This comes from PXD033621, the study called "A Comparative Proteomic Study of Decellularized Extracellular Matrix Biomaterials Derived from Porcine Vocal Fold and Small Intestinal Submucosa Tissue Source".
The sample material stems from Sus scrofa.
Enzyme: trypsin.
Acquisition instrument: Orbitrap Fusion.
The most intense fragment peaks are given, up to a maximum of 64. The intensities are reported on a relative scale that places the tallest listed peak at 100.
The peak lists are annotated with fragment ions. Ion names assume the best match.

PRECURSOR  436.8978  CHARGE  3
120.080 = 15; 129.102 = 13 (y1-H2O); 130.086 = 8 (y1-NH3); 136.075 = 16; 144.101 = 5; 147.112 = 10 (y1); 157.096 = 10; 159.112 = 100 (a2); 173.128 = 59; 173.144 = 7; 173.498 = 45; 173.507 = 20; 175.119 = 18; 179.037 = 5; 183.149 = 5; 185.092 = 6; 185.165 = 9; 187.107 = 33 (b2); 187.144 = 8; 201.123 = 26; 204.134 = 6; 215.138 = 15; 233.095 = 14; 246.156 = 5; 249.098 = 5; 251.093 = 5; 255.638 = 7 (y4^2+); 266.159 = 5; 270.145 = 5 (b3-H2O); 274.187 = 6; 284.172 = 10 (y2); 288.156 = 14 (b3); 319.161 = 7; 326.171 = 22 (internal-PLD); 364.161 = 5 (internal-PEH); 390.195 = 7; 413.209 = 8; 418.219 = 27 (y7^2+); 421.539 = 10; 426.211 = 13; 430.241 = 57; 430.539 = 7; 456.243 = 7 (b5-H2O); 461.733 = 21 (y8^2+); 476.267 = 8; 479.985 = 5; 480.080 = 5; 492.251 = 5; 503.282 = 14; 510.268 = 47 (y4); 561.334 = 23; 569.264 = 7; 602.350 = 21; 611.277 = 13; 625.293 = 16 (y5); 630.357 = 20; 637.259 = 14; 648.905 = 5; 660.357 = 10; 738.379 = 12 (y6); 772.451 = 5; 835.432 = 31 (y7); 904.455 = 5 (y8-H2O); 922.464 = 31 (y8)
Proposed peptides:
1. SVTVSPLDPEHK, firm, 99%
Modified residues: none
Formula: C57H93N15O20
Bonds covered: 9 of 11
Neutral mass: 1307.672 Da
Residues whose order the peaks leave open: S1-V2, P9-E10